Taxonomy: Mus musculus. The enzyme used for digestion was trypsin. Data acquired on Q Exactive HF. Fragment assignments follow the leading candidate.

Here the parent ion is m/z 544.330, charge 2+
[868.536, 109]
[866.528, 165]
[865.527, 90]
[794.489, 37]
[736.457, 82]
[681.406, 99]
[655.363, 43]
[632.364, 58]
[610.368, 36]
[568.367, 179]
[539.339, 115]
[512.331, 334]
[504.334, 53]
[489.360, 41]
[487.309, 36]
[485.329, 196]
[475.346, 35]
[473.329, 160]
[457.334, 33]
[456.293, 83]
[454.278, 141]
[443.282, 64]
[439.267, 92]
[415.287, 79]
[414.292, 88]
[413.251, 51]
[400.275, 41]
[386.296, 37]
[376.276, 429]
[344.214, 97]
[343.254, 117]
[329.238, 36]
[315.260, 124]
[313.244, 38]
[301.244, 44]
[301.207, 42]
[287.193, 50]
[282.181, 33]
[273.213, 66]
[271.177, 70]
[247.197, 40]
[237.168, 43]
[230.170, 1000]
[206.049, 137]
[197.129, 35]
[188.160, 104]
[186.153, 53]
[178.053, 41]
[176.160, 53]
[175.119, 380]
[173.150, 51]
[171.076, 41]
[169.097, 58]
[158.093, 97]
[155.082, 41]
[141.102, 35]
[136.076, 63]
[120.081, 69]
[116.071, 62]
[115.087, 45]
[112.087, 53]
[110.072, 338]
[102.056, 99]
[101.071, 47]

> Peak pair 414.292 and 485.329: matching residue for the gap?
The residue mass of alanine (A) is 71.037, which matches the gap of 71.037.

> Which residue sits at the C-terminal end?
Arginine (R)

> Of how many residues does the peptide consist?
A total of 8 residues.

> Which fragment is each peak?
175.119 is y1 +R | 456.293 is y4 +PAL | 343.254 is b1 +[TMT6plex]-L | 414.292 is b2 +A | 485.329 is b3 +A | 632.364 is b4 +M[Oxidation] | 158.093 is y1-NH3 | 271.177 is y2-NH3 | 439.267 is y4-NH3 | 610.368 is y6-CH4SO | 681.406 is y7-CH4SO | 568.367 is b4-CH4SO | 736.457 is b6-CH4SO | 315.260 is a1 | 386.296 is a2 | 457.334 is a3 | 512.331 is precursor-CH4SO++ | 282.181 is PAL internal | 112.087 is imm. R-NH3 | 230.170 is intact tag

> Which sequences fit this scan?
[TMT6plex]-LAAM[Oxidation]PALR
Probability correct: 0.98

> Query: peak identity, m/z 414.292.
The peak at m/z 414.292 is the ion b2, which here means the first 2 residues (LA), charge 1+.

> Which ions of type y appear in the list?
y1 and y4.